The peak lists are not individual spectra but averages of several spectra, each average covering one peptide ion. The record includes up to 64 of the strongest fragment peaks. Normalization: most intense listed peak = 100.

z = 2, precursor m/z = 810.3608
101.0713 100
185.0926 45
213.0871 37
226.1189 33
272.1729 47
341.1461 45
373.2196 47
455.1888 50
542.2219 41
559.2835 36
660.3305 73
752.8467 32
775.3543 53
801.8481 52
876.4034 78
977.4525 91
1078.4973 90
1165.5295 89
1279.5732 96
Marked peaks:
  272.17 y2
  373.22 y3
  559.28 y5
  660.33 y6
  775.35 y7
  876.40 y8
  977.45 y9
  1078.50 y10
  1165.53 y11
  1279.57 y12
  752.85 y14²⁺
  213.09 b2
  341.15 b3
  455.19 b4
  542.22 b5
  185.09 a2
  801.85 p-NH3²⁺
  226.12 int. PQ
  101.07 imm. Q
Peptide: DPQNSTTTDTGETPR, probability 0.99
PTMs: none
Matched intensity: 100%
Bonds covered: 12 of 14
Protein match: Colicin I receptor (cirA, P17315)
Protein's organism: Escherichia coli
Residues whose order the peaks leave open: G11-E12, P14-R15

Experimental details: The sample was prepared from Escherichia coli. Method used for fragmentation: HCD.